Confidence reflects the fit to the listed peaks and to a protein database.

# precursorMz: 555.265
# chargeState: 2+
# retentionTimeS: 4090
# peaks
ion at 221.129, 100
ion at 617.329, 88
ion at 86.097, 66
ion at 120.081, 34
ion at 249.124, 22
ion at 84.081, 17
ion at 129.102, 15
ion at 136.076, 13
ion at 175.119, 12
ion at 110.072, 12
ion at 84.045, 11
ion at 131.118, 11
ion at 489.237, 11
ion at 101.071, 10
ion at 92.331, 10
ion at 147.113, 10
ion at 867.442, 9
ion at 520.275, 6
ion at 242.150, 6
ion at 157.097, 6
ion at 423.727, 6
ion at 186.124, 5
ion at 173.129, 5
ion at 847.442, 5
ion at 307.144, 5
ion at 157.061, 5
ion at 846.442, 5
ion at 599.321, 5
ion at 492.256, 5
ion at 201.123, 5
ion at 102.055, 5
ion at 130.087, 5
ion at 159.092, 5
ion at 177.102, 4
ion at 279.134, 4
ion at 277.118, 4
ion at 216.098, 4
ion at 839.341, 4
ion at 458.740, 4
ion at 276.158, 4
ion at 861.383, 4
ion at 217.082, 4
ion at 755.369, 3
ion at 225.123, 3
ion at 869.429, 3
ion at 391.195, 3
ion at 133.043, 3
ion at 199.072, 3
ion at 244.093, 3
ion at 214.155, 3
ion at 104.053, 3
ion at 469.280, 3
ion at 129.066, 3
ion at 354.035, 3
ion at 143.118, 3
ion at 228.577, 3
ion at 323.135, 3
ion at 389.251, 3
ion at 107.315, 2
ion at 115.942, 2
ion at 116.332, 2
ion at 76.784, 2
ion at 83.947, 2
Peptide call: TFEDPPFEK 0.98
Molecular formula: C52H72N10O17 | Theoretical neutral mass: 1108.5077 Da | Cleavages seen: 5 of 8 | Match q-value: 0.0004 | Source protein: Nesprin-2 (Syne2, Q6ZWQ0) | Taxon: Mus musculus | Observed mass: 1108.515 Da
Fragment annotation: 147.11 is y1; 276.16 is y2; 520.28 is y4; 617.33 is y5; 249.12 is b2; 129.10 is y1-H2O; 130.09 is y1-NH3; 599.32 is y5-H2O; 221.13 is a2; 277.12 is internal-FE; 84.05 is imm(E-H2O); 84.08 is imm(K-NH3); 102.06 is imm(E); 120.08 is imm(F)

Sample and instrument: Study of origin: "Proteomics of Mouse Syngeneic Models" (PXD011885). organism=Mus musculus. The proteins had been digested by trypsin. Peptides were fragmented with HCD and the spectra were recorded on Q Exactive.